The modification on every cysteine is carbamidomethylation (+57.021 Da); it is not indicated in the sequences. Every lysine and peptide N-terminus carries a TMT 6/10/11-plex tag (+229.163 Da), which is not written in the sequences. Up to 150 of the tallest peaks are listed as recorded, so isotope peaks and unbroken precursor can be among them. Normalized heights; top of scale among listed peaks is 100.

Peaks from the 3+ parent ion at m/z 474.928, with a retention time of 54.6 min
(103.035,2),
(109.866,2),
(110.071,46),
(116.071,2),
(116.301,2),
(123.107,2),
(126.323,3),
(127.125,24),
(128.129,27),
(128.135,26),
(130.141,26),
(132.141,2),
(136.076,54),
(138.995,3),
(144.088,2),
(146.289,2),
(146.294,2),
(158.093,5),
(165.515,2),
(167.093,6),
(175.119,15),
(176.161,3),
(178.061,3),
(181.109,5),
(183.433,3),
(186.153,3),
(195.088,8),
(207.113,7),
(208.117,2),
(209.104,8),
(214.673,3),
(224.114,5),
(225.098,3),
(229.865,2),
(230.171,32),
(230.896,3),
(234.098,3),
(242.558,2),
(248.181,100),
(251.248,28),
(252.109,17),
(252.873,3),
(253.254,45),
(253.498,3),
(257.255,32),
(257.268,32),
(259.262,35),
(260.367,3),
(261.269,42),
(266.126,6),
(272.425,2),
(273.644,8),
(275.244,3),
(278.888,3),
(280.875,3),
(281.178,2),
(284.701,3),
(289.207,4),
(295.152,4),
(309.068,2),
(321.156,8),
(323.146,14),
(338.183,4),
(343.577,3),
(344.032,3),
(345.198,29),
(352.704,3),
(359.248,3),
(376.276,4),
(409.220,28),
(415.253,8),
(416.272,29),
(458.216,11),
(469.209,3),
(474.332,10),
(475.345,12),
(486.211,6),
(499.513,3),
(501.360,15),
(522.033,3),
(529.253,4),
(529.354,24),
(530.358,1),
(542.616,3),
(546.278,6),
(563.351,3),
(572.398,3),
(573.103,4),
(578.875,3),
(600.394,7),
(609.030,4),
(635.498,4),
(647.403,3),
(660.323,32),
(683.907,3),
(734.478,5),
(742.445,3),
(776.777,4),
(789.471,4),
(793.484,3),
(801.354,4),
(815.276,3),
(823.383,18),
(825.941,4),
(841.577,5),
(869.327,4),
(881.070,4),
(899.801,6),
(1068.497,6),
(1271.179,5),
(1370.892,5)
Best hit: VSLAYGGHAYR
Chance of being right: 90%
Backbone bonds with an ion: 8 of 10; Residues whose order the peaks leave open: V1-S2
Peaks accounted for:
136.076 → immonium Y
110.071 → immonium H
660.323 → y6
230.171 → whole tag
416.272 → b2
409.220 → y3
128.129 → reporter ion
130.141 → reporter ion
128.135 → reporter ion
127.125 → reporter ion
529.354 → b3
823.383 → y7
252.109 → internal GGH
501.360 → a3
175.119 → y1
323.146 → internal GGHA
321.156 → y2-NH3
273.644 → y4++
600.394 → b4
266.126 → internal GHA
546.278 → y4
158.093 → y1-NH3
529.253 → y4-NH3
338.183 → y2
572.398 → a4
530.358 → b3 M+1

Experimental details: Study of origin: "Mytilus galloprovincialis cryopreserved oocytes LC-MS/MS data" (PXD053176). The sample comes from Mytilus galloprovincialis. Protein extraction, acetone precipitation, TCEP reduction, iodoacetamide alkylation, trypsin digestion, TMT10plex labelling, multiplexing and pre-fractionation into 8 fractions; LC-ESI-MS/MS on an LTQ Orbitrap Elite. Sample conditions: material: oocytes; multiplexed conditions: seawater control, DMSO 1.5 M, ethylene glycol 1.5 M, each cryoprotectant with flash freezing or monitored slow freezing; fraction: 7. The proteins underwent trypsin digestion. Mass spectrometer used: LTQ Orbitrap Elite.